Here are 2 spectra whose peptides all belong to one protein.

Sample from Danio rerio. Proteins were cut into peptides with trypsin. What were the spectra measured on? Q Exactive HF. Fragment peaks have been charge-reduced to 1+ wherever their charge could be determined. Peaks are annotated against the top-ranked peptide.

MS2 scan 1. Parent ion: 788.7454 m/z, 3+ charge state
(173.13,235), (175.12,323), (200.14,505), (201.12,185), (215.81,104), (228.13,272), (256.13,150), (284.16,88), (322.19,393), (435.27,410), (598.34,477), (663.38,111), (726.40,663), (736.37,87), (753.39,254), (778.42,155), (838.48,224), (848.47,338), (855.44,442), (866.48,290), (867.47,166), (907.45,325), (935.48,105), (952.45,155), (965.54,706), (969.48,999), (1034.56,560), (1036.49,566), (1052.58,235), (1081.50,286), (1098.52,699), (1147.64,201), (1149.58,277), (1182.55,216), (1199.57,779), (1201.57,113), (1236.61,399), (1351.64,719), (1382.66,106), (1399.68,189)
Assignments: 175.12 y1; 322.19 y2; 435.27 y3; 598.34 y4; 726.40 y5; 855.44 y6; 969.48 y7; 1098.52 y8; 1199.57 y9; 1399.68 y11; 753.39 b7; 866.48 b8; 965.54 b9; 1052.58 b10; 952.45 y7-NH3; 1081.50 y8-NH3; 1182.55 y9-NH3; 1382.66 y11-NH3; 256.13 b3-H2O; 848.47 b8-H2O; 1034.56 b10-H2O; 1147.64 b11-H2O; 838.48 a8; 173.13 internal SL-CO; 201.12 internal SL
Best hit: SSVLQHTIVSLTENEQYLFR
Probability correct: 99%

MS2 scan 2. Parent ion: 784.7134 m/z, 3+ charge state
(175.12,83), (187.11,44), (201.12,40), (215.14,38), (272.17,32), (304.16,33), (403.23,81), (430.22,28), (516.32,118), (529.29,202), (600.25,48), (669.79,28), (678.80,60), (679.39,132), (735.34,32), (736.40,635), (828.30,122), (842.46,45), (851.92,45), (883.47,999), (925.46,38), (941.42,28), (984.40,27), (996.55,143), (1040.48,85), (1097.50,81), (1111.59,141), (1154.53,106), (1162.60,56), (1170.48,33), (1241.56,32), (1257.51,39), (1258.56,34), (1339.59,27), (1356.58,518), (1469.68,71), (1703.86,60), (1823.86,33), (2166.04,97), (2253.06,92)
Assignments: 175.12 y1; 304.16 y2; 403.23 y3; 516.32 y4; 736.40 y6; 883.47 y7; 996.55 y8; 1111.59 y9; 1823.86 y17; 2166.04 y19; 2253.06 y20; 187.11 b2; 529.29 b4; 925.46 b8; 1040.48 b9; 1097.50 b10; 1154.53 b11; 1241.56 b12; 1356.58 b13; 678.80 b13^2; 1469.68 b14; 735.34 b14^2; 669.79 b13-H2O^2; 430.22 internal SWR
Best hit: VSWRPPSDDGGSDIFGYIVER
Probability correct: 99%

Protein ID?
Titin isoform X1 (ttn.2, A0AC58GHF7).